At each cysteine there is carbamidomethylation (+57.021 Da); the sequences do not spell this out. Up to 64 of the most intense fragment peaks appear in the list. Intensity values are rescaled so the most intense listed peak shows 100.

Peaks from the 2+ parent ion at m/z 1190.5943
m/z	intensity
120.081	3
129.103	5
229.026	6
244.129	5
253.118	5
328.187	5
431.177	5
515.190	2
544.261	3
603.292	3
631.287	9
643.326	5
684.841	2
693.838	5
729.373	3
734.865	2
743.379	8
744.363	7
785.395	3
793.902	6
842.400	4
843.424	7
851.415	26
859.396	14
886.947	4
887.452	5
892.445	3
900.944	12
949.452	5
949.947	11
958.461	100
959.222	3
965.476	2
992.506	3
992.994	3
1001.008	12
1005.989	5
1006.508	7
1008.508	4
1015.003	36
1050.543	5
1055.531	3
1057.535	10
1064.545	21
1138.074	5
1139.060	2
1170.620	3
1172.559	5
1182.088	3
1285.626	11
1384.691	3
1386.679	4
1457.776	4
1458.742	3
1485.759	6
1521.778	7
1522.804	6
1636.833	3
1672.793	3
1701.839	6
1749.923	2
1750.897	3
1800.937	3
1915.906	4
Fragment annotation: 120.081 imm F | 244.129 b2 | 253.118 y2 | 328.187 VID internal | 431.177 TDVD internal | 515.190 b4-NH3 | 603.292 a5 | 631.287 b5 | 643.326 b11 2+ | 684.841 b12-H2O 2+ | 693.838 b12 2+ | 734.865 b13-NH3 2+ | 743.379 b13 2+ | 744.363 b6 | 785.395 b14-NH3 2+ | 793.902 b14 2+ | 842.400 b15-H2O 2+ | 851.415 b15 2+ | 859.396 b7 | 892.445 b16-NH3 2+ | 900.944 b16 2+ | 949.452 b17-H2O 2+ | 949.947 b17-NH3 2+ | 958.461 b17 2+ | 1005.989 b18-H2O 2+ | 1006.508 b18-NH3 2+ | 1015.003 b18 2+ | 1055.531 b19-H2O 2+ | 1064.545 b19 2+ | 1138.074 b20 2+ | 1182.088 p-NH3 2+ | 1285.626 b11 | 1386.679 b12 | 1485.759 b13 | 1521.778 y14 | 1636.833 y15 | 1701.839 b15 | 1749.923 y16 | 1915.906 b17
First choice: KDCQVIDGRNVTVTDVDIVFS [very strong, 99%]
Mods: only the fixed ones
Molecular formula: C101H166N28O36S
Calculated monoisotopic mass: 2379.1740 Da
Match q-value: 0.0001
Protein match: Tubulin polymerization-promoting protein (TPPP, O94811)
Residues: 81-101
Protein's organism: Homo sapiens
Precursor neutral mass: 2379.174 Da

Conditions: Organism(s): Homo sapiens. The sample: material: frontal cortex; clinical group: Alzheimer's disease. For digestion, Lys-N was used. Spectra were recorded on Orbitrap Eclipse using HCD fragmentation.